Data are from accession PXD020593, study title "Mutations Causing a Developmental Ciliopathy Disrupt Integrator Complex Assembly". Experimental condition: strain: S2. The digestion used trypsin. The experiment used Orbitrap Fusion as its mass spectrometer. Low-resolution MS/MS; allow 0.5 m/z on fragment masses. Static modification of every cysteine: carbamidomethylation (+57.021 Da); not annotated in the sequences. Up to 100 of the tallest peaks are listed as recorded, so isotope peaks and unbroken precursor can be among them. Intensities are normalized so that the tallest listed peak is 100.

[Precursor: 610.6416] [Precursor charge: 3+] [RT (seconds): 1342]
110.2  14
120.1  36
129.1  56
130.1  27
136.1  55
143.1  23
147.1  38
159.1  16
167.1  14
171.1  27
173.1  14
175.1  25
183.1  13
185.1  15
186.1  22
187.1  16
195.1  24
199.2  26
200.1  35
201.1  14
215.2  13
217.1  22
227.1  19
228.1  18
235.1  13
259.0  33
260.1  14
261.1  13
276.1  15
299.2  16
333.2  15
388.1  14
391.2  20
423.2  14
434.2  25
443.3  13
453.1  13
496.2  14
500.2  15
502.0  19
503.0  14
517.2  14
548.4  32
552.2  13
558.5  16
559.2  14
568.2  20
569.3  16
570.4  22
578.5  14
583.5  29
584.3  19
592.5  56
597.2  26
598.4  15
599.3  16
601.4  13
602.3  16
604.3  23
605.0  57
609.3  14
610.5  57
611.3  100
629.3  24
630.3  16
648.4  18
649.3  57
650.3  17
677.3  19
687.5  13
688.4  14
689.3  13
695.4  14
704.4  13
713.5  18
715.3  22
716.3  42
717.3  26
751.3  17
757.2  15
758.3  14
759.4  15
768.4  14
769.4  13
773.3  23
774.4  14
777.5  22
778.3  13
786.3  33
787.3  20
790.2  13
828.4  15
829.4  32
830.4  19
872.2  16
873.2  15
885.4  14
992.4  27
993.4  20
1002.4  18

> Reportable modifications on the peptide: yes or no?
Yes, modified as follows: oxidation on M2.

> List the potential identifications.
1. QM[Oxidation]EELGQLVHPEYLK, firm, 99%

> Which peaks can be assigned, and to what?
136.1 [immonium Y], 147.1 [y1], 276.1 [b2], 388.1 [b3-NH3], 423.2 [y3], 443.3 [y7++], 500.2 [y8++], 517.2 [b4-NH3], 552.2 [y4], 592.5 [y10++], 649.3 [y5], 650.3 [y5 M+1], 695.4 [b12-H2O++], 713.5 [y12++], 778.3 [y13++], 786.3 [y6], 787.3 [y6 M+1], 885.4 [y7]